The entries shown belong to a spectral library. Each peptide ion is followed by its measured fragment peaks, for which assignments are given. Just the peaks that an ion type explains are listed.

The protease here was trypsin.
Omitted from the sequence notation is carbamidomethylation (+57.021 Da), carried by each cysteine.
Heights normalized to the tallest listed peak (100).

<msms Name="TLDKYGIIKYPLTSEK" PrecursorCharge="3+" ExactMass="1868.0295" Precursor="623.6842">
<masses>129.101 147.112 187.142 215.139 258.147 276.157 330.165 334.177 363.190 407.191 458.254 483.261 528.264 577.323 598.344 603.325 621.330 674.371 678.335 770.445 819.435 827.950 837.445 904.515 947.526 1078.594 1191.693 1248.730 1411.798</masses>
<heights>69 13 62 16 16 17 13 13 36 10 8 9 10 26 19 12 16 100 18 10 17 16 53 17 7 10 4 7 5</heights>
<ann>"y1-18" "y1" "a2" "b2" "y2-18" "y2" "b3" "internal YGI" "y3" "internal DKY" "b4" "y8^2" "internal PLTSE" "y5" "b10^2" "b5-18" "b5" "y6" "b6" "y13^2" "y7-18" "y14^2" "y7" "b8" "y8-18" "y9" "y10" "y11" "y12"</ann>
</msms>
Chance of being right: 99%